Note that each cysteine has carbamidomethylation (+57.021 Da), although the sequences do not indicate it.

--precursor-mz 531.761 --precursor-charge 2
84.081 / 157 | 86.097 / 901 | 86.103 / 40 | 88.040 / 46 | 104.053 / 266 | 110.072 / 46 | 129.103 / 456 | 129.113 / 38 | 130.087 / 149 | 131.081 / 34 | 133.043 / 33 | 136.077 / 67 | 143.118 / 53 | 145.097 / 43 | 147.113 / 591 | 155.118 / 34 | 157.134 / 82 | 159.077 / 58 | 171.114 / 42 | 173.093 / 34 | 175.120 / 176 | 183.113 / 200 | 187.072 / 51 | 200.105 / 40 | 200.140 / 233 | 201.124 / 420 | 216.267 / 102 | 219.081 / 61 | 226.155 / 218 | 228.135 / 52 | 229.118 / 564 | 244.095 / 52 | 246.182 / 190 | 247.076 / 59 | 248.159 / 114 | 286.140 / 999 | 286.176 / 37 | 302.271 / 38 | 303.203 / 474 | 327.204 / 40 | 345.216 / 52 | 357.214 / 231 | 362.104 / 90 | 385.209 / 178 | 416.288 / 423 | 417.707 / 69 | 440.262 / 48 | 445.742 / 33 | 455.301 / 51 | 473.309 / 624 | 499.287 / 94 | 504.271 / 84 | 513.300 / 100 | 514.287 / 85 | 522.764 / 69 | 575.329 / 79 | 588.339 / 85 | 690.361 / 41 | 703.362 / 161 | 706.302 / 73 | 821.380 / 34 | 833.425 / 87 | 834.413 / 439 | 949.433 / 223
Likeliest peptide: LDMDDPKTK
Est. probability: 0.99
Also possible: none
Mods: none | Molecular formula: C44H75N11O17S | Theoretical neutral mass: 1061.5063 Da | Intensity explained: 54% | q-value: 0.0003 | Source protein: protein disulfide-isomerase (Pdi5, D8LG24) | Protein positions: 227-235 | Residues the ladder does not order: P6-K7
Fragment matches: 84.081 -> Imm-K-NH3 | 86.097 -> Imm-L/I | 88.040 -> Imm-D | 104.053 -> Imm-M | 129.103 -> y1-H2O | 130.087 -> y1-NH3 | 147.113 -> y1 | 201.124 -> a2 | 219.081 -> DM-CO internal | 226.155 -> PK internal | 229.118 -> b2 | 247.076 -> DM internal | 248.159 -> y2 | 327.204 -> PKT internal | 362.104 -> DMD internal | 417.707 -> y7++ | 455.301 -> y4-H2O | 473.309 -> y4 | 522.764 -> p-H2O++ | 588.339 -> y5 | 703.362 -> y6 | 834.413 -> y7 | 949.433 -> y8

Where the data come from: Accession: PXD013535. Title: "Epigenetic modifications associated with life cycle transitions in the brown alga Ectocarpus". Sampled organism(s): Ectocarpus siliculosus. The sample: strain: Ec32; material: histones from isolated nuclei; extract: acid-extracted histones, SDS-PAGE gel band, protease digest. For digestion, trypsin was used. Fragmentation was carried out by HCD, with Q Exactive HF-X as the instrument.